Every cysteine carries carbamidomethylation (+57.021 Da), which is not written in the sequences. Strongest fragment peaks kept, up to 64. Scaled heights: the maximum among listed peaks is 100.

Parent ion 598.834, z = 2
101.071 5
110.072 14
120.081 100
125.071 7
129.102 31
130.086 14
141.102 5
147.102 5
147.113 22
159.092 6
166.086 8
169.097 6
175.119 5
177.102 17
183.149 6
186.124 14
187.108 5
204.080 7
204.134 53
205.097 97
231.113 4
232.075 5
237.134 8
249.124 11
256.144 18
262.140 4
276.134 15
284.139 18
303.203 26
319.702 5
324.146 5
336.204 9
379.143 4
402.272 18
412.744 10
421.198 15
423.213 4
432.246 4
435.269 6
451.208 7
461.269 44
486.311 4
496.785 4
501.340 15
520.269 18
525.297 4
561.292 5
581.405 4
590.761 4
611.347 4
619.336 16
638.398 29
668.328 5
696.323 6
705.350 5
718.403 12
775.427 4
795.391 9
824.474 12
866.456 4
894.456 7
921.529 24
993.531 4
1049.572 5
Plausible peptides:
1. FGAPWHVVVGK (prob. 99%)
Share of listed intensity explained: 86%
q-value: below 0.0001
From protein: Dynein light chain (LC10, A8J5C4)
Organism: Chlamydomonas reinhardtii
Assignments: imm. F (120.081); b2 (205.097); y2 (204.134); y8(2+) (461.269); y1-18 (129.102); y6 (638.398); y3 (303.203); y8 (921.529); y1 (147.113); internal PWHV (520.269); y4 (402.272); internal PW-28 (256.144); internal PW (284.139); a2 (177.102); internal PWHVV (619.336); b3 (276.134); y5 (501.340); internal PWH (421.198); y1-17 (130.086); y2-18 (186.124); imm. H (110.072); y7 (824.474); internal PWHVVV (718.403); y7(2+) (412.744); b7 (795.391); internal HVV (336.204); internal HV (237.134); b8 (894.456); internal HVVV (435.269); internal AP (169.097); b6 (696.323); imm. W (159.092); a6 (668.328); internal AP-28 (141.102); y6(2+) (319.702); internal WH (324.146); y2-17 (187.108); y9(2+) (496.785); b9 (993.531); internal WHV (423.213); y10(2+) (525.297)

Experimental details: Biological source: Chlamydomonas reinhardtii. Protease: trypsin. Mass spectrometer: Q Exactive HF. Fragmentation method: HCD.